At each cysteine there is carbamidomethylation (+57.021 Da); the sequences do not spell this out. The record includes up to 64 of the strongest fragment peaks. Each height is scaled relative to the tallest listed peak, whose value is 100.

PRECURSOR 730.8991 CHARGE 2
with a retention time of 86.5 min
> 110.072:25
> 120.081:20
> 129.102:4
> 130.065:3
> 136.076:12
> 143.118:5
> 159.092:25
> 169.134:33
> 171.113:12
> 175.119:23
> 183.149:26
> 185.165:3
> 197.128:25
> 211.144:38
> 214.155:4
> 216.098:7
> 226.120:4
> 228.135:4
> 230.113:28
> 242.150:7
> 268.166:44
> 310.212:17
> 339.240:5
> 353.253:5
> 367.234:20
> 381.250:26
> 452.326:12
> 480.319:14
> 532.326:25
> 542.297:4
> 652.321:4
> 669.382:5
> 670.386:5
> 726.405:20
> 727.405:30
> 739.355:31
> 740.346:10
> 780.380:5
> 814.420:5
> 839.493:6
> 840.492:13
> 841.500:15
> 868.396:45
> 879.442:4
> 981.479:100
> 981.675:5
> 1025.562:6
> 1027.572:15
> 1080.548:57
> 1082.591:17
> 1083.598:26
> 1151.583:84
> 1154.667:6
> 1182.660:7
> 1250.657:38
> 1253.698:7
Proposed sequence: LPVAVIESWYQR
Estimated confidence: firm
Alternatives: none close
Chemical formula: C69H105N17O18 | Monoisotopic mass: 1459.7823 Da | Precursor mass error: +0.9 ppm | Intensity explained: 67% | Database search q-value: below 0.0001 | Measured neutral mass: 1459.784 Da | Order not shown by the fragments: L1-P2, W9-Q11
Fragment matches: y1+ = 175.119, y4+ = 652.321, y5+ = 739.355, y6+ = 868.396, y7+ = 981.479, y8+ = 1080.548, y9+ = 1151.583, y10+ = 1250.657, b2+ = 211.144, b3+ = 310.212, b4+ = 381.250, b5+ = 480.319, a2+ = 183.149, a4+ = 353.253, a5+ = 452.326, internal VA-CO = 143.118, internal PV-CO = 169.134, internal VA = 171.113, internal PV = 197.128, internal PVA = 268.166, internal PVAV = 367.234, immonium Y = 136.076, immonium W = 159.092
Probably co-isolated: AGSM(ox)DNGDGIAVGWLGHPIFR (3+), giving b3+ = 216.098, y4+ = 532.326, y5+ = 669.382, y6+ = 726.405, y7+ = 839.493, y9+ = 1082.591

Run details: The origin of the sample is Solanum lycopersicum. Sample conditions: strain: Micro-Tom; material: stamens from 10 mm floral buds. Protease: trypsin. The peptides were measured on Q Exactive.